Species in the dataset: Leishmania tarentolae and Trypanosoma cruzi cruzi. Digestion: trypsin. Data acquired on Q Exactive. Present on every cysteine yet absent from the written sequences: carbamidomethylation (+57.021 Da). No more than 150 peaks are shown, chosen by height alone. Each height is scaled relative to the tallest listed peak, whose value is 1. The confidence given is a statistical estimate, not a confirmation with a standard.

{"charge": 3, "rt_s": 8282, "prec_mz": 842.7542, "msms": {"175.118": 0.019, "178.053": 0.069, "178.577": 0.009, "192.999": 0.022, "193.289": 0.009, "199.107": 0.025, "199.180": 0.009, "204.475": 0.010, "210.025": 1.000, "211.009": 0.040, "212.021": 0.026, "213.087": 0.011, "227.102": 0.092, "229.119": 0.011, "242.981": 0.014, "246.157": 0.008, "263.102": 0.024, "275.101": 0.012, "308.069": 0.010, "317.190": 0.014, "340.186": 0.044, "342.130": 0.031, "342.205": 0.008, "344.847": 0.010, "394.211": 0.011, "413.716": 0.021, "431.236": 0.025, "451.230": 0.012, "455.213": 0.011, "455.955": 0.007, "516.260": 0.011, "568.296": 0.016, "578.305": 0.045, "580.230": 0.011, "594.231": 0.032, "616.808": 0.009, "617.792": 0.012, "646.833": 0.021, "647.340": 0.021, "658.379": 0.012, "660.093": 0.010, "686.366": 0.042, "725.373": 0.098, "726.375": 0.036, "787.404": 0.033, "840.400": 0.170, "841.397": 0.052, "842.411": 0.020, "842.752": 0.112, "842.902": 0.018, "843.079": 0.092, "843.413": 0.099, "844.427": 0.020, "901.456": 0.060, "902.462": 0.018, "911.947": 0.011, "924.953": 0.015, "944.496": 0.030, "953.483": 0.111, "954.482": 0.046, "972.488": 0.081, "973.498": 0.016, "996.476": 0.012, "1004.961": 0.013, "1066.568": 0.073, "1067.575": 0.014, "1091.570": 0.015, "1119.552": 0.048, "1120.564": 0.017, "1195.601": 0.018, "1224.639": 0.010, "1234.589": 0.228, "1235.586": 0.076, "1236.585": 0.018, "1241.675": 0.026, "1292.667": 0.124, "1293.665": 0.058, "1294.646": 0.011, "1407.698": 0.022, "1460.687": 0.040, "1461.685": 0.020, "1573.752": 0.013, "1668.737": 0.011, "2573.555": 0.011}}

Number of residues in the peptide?
Its length is 23 residues.

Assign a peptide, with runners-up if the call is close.
RVMEGLTGGAFDPELIDFFNAAR
Conf.: secure, 99%

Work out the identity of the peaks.
175.118 y1, 199.107 internal-PE-CO, 213.087 internal-DP, 227.102 internal-PE, 229.119 internal-ID, 246.157 y2, 263.102 internal-FD, 317.190 y3, 340.186 internal-PEL, 342.130 internal-DPE, 342.205 internal-LID, 394.211 b7 2+, 413.716 b8-H2O 2+, 431.236 y4, 451.230 b9 2+, 455.213 internal-DPEL, 516.260 b4, 568.296 internal-PELID, 578.305 y5, 617.792 b12 2+, 646.833 y11 2+, 647.340 y11 2+ M+1, 686.366 b6, 725.373 y6, 726.375 y6 M+1, 787.404 b7, 840.400 y7, 841.397 y7 M+1, 842.752 prec 3+, 843.079 prec 3+ M+1, 843.413 prec 3+ M+2, 844.427 b8, 901.456 b9, 902.462 b9 M+1, 911.947 y17-H2O 2+, 944.496 a10, 953.483 y8, 954.482 y8 M+1, 972.488 b10, 973.498 b10 M+1, 1066.568 y9, 1067.575 y9 M+1, 1091.570 a11, 1119.552 b11, 1120.564 b11 M+1, 1195.601 y10, 1234.589 b12, 1235.586 b12 M+1, 1236.585 b12 M+2, 1292.667 y11, 1293.665 y11 M+1, 1407.698 y12, 1460.687 b14, 1461.685 b14 M+1, 1573.752 b15

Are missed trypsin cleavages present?
1, after R1.

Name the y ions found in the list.
y1, y2, y3, y4, y5, y6, y7, y8, y9, y10, y11 and y12.

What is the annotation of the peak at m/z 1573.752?
It is b15 at m/z 1573.752: the first 15 residues (RVMEGLTGGAFDPEL), charge 1+.